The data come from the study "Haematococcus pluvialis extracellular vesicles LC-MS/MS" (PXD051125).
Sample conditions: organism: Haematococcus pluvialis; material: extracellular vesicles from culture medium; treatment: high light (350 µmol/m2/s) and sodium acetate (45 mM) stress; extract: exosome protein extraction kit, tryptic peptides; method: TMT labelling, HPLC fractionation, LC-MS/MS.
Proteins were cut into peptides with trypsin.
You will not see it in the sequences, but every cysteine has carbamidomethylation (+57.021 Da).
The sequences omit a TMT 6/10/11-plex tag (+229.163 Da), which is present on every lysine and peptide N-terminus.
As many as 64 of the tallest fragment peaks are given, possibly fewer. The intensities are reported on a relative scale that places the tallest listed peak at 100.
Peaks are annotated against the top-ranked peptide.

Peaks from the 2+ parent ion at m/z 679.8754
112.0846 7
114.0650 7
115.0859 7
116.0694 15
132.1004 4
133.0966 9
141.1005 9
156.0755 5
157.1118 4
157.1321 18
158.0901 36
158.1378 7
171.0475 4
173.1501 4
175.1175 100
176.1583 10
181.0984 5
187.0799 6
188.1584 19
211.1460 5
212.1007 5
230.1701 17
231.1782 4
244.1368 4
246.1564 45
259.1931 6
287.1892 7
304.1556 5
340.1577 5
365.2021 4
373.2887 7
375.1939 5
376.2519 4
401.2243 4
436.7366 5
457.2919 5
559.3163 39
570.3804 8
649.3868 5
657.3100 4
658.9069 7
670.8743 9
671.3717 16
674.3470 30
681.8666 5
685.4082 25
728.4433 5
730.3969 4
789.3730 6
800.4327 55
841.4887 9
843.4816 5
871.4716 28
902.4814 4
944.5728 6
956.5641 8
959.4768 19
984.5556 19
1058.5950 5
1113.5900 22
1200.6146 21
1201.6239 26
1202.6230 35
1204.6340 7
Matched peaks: 158.0901 (y1-NH3), 175.1175 (y1), 230.1701 (cleaved tag), 246.1564 (y2), 259.1931 (a1), 287.1892 (b1), 375.1939 (y3), 457.2919 (b3), 559.3163 (y5), 570.3804 (b4), 657.3100 (y6-NH3), 670.8743 (precursor-H2O^2+), 671.3717 (precursor-NH3^2+), 674.3470 (y6), 685.4082 (b5), 789.3730 (y7), 800.4327 (b6), 871.4716 (b7), 956.5641 (a8), 959.4768 (y9), 984.5556 (b8), 1113.5900 (b9)
Peptide call: GLGLDDALEAR (high, 99%)
Mods: only the fixed ones
Formula: C55[13C]4H100N15[15N]O20
Precursor mass error: -3.1 ppm
Matched intensity: 60%
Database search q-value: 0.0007